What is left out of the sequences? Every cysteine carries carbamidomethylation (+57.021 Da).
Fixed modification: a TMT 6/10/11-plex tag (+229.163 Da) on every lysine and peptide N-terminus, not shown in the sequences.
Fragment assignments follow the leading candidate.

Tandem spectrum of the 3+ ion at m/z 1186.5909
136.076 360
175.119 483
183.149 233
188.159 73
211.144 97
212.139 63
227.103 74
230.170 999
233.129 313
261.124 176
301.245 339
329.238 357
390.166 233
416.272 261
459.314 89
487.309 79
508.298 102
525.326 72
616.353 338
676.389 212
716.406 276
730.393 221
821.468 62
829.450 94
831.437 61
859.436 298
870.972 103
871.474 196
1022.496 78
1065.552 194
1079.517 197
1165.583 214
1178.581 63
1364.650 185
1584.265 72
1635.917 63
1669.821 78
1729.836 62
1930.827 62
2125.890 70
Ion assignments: {"175.119": "y1", "525.326": "y4", "821.468": "y7", "716.406": "y13^2", "829.450": "y15^2", "329.238": "b1", "416.272": "b2", "487.309": "b3", "616.353": "b4", "730.393": "b5", "859.436": "b6", "1022.496": "b7", "1079.517": "b8", "1178.581": "b9", "1364.650": "b11", "508.298": "y4-NH3", "676.389": "y6-NH3", "301.245": "a1", "459.314": "a3", "831.437": "a6", "183.149": "internal PI-CO", "211.144": "internal PI", "227.103": "internal EP", "233.129": "internal PY-CO", "261.124": "internal PY", "390.166": "internal EPY", "136.076": "Y immonium", "230.170": "tag ion"}
Match: VSAENEYGVGEPYEM[Oxidation]PEPIVATEQPAPPRR (99%)
PTMs: oxidation on M15; Formula: C153[13C]4H242N39[15N]O52S; Monoisotopic mass: 3556.7347 Da; Share of listed intensity explained: 84%; Measured neutral mass: 3556.751 Da

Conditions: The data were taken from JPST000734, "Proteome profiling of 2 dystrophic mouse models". The sample material stems from Mus musculus. Muscle cryosections lysed in SDS, filter-aided digestion with trypsin, TMT10plex labelling, IPG-IEF pH 3.7-4.9 peptide fractionation; nanoLC C18 with DMSO/formic acid gradient, Q Exactive data-dependent top-5 HCD. Experimental condition: strain: C57BL/6 background; material: tibialis anterior muscle; health: mixed: healthy and Duchenne muscular dystrophy models; time: 80 weeks of age; multiplexed genotypes: wild type, mdx, mdx52 (3 mice each); fraction: IEF fraction 35. The proteins had been digested by trypsin. MS2 spectra: HCD, acquired on Q Exactive.